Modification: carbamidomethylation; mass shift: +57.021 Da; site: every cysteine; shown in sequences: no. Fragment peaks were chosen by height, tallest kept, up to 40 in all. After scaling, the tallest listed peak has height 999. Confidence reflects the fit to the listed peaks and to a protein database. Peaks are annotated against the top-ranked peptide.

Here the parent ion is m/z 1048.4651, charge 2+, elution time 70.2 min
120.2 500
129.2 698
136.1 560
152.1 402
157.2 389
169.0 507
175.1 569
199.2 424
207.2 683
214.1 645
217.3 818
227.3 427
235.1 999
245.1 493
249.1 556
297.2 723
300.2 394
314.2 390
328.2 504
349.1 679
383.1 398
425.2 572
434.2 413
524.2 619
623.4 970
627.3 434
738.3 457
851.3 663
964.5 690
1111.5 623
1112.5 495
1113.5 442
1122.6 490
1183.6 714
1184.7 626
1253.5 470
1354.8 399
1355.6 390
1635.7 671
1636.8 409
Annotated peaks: y1 +R at 175.1, y5 at 623.4, y6 +D at 738.3, y7 +L at 851.3, y8 +L at 964.5, y9 +F at 1111.5, y11 +ED at 1355.6, b2 +M(+15.99)T at 249.1, y1-H2O at 157.2, b3-H2O at 328.2, imm(F) at 120.2, y9 13C at 1112.5
What it could be:
1) M(+15.99)TPFM(+15.99)TEDFLLDTEFAR (prob. 90%)
Error: -5.8 ppm
Matched intensity: 31%
Protein match: Uronate isomerase (uxaC, Q8XAI7)
Protein positions: 1-17
Species: Escherichia coli

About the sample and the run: Sampled organism(s): Escherichia coli. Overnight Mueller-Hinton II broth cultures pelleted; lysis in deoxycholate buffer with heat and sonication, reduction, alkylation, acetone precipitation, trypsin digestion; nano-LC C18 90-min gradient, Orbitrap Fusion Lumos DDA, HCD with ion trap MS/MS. Sample conditions: material: cell pellet; medium: Mueller-Hinton II broth; time: overnight culture. Enzyme: trypsin. Instrument: Orbitrap Fusion Lumos; fragmentation: HCD. Expect fragment mass errors of up to 0.5 m/z.